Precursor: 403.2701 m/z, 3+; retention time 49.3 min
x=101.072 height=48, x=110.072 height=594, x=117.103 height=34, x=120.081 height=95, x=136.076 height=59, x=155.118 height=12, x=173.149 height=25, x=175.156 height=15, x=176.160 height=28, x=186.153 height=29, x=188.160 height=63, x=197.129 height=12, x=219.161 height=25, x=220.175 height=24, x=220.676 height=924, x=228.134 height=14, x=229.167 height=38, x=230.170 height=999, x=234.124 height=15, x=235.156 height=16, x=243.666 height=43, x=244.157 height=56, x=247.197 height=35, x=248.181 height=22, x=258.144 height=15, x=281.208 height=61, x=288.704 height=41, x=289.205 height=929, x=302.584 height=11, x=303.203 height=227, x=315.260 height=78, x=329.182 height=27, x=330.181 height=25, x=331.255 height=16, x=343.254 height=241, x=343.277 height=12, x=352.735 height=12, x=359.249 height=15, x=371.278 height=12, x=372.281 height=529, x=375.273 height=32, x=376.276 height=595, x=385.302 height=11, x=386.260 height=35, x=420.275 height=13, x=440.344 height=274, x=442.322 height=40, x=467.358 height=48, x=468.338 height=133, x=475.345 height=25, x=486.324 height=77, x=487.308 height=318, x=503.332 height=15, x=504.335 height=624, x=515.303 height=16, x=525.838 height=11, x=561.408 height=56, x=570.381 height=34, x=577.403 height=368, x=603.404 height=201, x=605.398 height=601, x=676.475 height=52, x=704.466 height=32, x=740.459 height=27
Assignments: 376.276 = y1 +K[TMT6plex] | 504.335 = y3 +AG | 603.404 = y4 +V | 343.254 = b1 +[TMT6plex]-I | 359.249 = y1-NH3 | 486.324 = y3-H2O | 487.308 = y3-NH3 | 244.157 = y3-NH3++ | 315.260 = a1 | 228.134 = internal VAG | 136.076 = immonium Y | 230.170 = tag ion
ID: [TMT6plex]-IYVVAGK[TMT6plex] (prob. 0.90)
Mods: a TMT 6/10/11-plex tag on the N-terminus and a TMT 6/10/11-plex tag on K7; Formula: C52[13C]8H100N10[15N]2O13; Calculated mass: 1206.7742 Da; Protein: Kelch-like protein 41 (Klhl41, A2AUC9); Organism: Mus musculus; Measured neutral mass: 1206.788 Da; Order not fixed by the main ion series: Y2-V3, A5-G6

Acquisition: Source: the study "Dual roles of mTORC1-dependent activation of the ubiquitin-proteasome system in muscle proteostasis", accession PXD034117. Species sampled: Mus musculus. Sample details: material: skeletal muscle. Proteins were proteolysed with trypsin. Data acquired on Q Exactive HF.